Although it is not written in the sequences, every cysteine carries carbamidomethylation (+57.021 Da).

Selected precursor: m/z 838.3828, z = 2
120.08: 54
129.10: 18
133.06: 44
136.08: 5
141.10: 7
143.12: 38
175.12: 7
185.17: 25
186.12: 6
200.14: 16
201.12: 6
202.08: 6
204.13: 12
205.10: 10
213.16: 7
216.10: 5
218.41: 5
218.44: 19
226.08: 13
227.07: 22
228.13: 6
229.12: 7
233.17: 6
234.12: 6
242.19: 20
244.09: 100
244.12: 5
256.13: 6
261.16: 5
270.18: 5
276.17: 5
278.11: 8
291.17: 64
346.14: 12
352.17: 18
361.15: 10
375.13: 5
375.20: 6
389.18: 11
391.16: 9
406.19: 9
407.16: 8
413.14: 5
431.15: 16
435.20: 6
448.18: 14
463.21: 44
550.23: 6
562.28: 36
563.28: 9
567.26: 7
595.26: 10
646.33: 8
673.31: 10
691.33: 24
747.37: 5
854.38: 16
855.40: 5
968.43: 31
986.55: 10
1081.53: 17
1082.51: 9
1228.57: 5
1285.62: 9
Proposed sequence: unassigned
Measured neutral mass: 1674.751 Da

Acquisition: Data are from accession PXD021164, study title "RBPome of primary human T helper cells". The biological material was derived from Homo sapiens. The study maps RNA-binding proteins (the RBPome) of primary T helper cells by UV crosslinking followed by oligo-dT RNA interactome capture and orthogonal organic phase separation. This human RNA interactome capture subset compares UV-crosslinked with non-crosslinked CD4+ T cell blasts cultured under TH0 conditions from separate donors, plus one induced regulatory T cell sample. Sample conditions: material: CD4+ T helper cells (TH0 culture); treatment: UV crosslinking; extract: oligo-dT RNA interactome capture eluate, RNase treated. Enzyme used for proteolysis: trypsin. Setup: Q Exactive HF, HCD.